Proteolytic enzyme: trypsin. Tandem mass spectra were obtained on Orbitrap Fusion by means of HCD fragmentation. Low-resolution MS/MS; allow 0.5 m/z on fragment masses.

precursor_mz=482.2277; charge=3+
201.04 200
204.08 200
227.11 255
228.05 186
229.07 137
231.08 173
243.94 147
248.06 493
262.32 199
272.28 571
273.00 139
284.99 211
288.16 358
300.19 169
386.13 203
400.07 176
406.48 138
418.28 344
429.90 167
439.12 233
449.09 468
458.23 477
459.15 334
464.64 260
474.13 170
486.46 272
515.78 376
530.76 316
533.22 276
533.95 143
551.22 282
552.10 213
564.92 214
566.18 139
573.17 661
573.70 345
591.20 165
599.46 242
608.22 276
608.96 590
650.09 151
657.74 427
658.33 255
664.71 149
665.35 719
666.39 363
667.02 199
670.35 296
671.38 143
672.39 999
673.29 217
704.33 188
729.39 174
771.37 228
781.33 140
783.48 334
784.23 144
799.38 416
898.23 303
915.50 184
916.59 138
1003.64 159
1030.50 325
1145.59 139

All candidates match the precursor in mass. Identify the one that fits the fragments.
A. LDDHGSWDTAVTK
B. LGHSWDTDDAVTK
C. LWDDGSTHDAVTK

C

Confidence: 99%
Annotated peaks: y11++ (573.17) | a2 (272.28) | y2 (248.06) | y9++ (458.23) | y10++ (515.78) | y4 (418.28) | y10 (1030.50) | y6 (670.35) | y5 (533.22) | b11++ (599.46) | y7 (771.37) | y7++ (386.13) | y9 (915.50) | y2-NH3 (231.08) | b2 (300.19) | y8++ (429.90) | b12++ (650.09) | y6 isotope (671.38) | y11 (1145.59) | y9 isotope (916.59)